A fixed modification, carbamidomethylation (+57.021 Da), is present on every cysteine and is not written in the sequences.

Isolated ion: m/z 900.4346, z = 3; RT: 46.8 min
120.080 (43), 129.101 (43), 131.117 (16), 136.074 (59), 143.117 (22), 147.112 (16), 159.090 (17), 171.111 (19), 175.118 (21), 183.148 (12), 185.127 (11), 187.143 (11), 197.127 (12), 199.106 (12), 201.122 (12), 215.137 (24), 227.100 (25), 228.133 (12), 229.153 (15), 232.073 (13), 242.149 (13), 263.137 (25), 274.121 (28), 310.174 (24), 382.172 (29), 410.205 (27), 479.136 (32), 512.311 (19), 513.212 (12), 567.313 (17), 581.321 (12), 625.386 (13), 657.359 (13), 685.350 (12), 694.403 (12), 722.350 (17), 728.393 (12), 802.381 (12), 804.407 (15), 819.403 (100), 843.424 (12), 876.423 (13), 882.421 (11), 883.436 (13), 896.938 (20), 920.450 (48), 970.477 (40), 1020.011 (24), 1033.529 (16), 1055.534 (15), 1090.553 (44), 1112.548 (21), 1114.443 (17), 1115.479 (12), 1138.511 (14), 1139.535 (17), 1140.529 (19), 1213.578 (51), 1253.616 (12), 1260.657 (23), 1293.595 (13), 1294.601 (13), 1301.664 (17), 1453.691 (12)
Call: ICSDNAVFGQPEVGLGITPGFGGTQR, carrying a sodium ion in place of a proton (+21.982 Da) at an undetermined site (0.90)
Assigned peaks: 120.080 imm. F, 143.117 AV-CO internal, 171.111 AV internal, 175.118 y1, 187.143 IT-CO internal, 197.127 IT-H2O internal, 199.106 TP internal, 215.137 IT internal, 228.133 GLG internal, 274.121 b2, 410.205 y8++, 722.350 y7, 802.381 y8-NH3, 804.407 y16++, 819.403 y8, 896.938 y18++, 920.450 y9, 970.477 y19++, 1020.011 y20++, 1033.529 y10, 1055.534 y21++, 1090.553 y11, 1112.548 y22++, 1213.578 y24++, 1260.657 y13, 1293.595 y25++

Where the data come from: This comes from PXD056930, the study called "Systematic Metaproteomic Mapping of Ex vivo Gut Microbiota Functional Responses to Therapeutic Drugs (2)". Sample conditions: organism: human gut metagenome; material: feces (ex vivo cultured gut microbiota). The proteins underwent trypsin digestion. Which instrument and fragmentation? Orbitrap Exploris 480 and HCD.